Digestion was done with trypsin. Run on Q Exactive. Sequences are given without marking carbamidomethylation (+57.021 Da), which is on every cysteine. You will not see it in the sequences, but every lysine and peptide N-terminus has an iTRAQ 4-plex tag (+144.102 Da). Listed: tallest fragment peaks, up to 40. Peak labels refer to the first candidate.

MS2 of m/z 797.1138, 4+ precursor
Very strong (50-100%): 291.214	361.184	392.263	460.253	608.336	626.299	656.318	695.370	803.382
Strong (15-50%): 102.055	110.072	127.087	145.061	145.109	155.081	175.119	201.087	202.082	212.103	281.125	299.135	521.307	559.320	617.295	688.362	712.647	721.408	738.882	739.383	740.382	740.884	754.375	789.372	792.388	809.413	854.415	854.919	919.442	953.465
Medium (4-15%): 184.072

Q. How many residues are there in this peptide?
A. Number of residues: 28.

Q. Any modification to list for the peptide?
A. Yes, specifically phosphorylation on S11.

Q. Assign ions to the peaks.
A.
392.263: y2
460.253: b3
608.336: y4
361.184: b2
291.214: y1
626.299: y12++
695.370: y5
656.318: b11-H3PO4++
803.382: b6
559.320: b4
521.307: y3
155.081: int. GP
212.103: int. PGG
102.055: immonium E
202.082: int. SN
299.135: int. PGGS
809.413: y6
145.109: cleaved tag
688.362: b5
854.919: b15-H3PO4++ iso1
953.465: y8
792.388: y6-NH3
145.061: int. GS
127.087: int. GP-CO
201.087: int. AE
854.415: b15-H3PO4++
617.295: y12-H2O++
754.375: b13-H3PO4++
184.072: int. SN-H2O

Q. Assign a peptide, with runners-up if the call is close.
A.
  SEVVEDEGPRS(+79.97)PVAEEPGGSGSNSSETK, probability 99%

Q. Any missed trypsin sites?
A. Cleavage did not occur after R10; the total is 1.

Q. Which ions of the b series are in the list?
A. b2, b3, b4, b5 and b6.

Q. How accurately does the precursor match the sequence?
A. By calculation the m/z is 797.1145, which means an error of -0.9 ppm.